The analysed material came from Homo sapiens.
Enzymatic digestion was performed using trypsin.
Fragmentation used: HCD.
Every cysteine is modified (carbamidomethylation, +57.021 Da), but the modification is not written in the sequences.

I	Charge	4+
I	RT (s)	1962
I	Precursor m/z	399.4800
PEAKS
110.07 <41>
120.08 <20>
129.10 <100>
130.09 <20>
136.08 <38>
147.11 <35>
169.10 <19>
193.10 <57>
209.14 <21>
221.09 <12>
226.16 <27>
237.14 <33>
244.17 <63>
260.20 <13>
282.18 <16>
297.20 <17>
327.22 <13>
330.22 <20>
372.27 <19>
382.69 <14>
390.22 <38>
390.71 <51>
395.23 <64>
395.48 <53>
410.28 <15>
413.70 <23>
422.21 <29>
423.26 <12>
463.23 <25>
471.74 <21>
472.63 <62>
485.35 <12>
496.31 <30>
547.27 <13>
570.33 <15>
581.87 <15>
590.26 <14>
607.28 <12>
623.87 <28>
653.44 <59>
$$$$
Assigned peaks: 147.11 [y(1) +K], 244.17 [y(2) +P], 372.27 [y(3) +K], 485.35 [y(4) +L], 653.44 [y(6) +PA], 327.22 [y(6)²⁺], 297.20 [y(8)³⁺ +HV], 330.22 [y(9)³⁺ +V], 623.87 [y(11)²⁺ +EE], 607.28 [b(5)], 422.21 [b(7)²⁺ +VH], 471.74 [b(8)²⁺ +V], 129.10 [y(1)-H2O], 130.09 [y(1)-NH3], 226.16 [y(2)-H2O], 169.10 [b(2)-NH3], 590.26 [b(5)-NH3], 413.70 [b(7)-NH3²⁺], 463.23 [b(8)-NH3²⁺], 547.27 [b(10)-NH3²⁺], 395.23 [precursor-NH3⁴⁺], 193.10 [GY-CO internal], 209.14 [VH-CO internal], 221.09 [GY internal], 237.14 [VH internal], 282.18 [PAL internal], 410.28 [PALK internal], 110.07 [imm. H], 136.08 [imm. Y], 395.48 [precursor-NH3⁴⁺ isotope]
Shortlist:
1. KGYEEVHVPALKPK, probability 99%
Modified residues: none
Precursor mass error: +1.9 ppm
Intensity explained: 77%
Cleavages seen: 9 of 13
Protein match: U5 small nuclear ribonucleoprotein 200 kDa helicase (SNRNP200, O75643)
Residues: 440-453
Taxon: Homo sapiens
Order not shown by the fragments: K1-Y3, P9-A10